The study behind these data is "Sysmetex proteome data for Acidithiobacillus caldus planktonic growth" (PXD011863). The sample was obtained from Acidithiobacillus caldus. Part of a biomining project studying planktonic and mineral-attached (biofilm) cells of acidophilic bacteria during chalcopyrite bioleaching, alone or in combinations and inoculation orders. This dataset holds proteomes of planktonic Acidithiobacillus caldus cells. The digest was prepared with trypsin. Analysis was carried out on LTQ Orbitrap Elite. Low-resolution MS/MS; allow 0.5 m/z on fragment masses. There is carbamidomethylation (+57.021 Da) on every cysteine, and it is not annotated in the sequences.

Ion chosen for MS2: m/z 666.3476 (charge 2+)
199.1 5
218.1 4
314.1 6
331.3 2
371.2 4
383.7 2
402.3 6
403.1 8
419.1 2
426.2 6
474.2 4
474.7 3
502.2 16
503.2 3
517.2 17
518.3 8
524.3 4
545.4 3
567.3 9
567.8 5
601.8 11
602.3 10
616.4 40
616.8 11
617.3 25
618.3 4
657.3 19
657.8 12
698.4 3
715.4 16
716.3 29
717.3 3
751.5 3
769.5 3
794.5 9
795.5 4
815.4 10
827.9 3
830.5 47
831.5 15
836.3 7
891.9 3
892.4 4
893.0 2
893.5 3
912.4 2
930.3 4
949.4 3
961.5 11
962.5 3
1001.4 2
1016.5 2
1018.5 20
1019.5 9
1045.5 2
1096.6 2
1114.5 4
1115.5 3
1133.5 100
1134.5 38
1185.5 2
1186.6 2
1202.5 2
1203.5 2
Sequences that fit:
1. VVDGMDVVDAIAK - 0.99
Mods: none; Chemical formula: C57H98N14O20S; Theoretical neutral mass: 1330.6803 Da; Error: +0.3 ppm; Backbone bonds with an ion: 12 of 12; Measured neutral mass: 1330.681 Da; Residues the ladder does not order: none
Fragment matches:
mz,ion
218.1,y2
331.3,y3
402.3,y4
517.2,y5
616.4,y6
715.4,y7
830.5,y8
961.5,y9
1018.5,y10
1133.5,y11
567.3,y11(2+)
616.8,y12(2+)
199.1,b2
371.2,b4
502.2,b5
716.3,b7
815.4,b8
930.3,b9
1114.5,b11
1185.5,b12
912.4,b9-H2O
1096.6,b11-H2O
474.2,a5
657.3,p-H2O(2+)
503.2,b5 13C
518.3,y5 13C
717.3,b7 13C
831.5,y8 13C
962.5,y9 13C
1019.5,y10 13C
1134.5,y11 13C
1186.6,b12 13C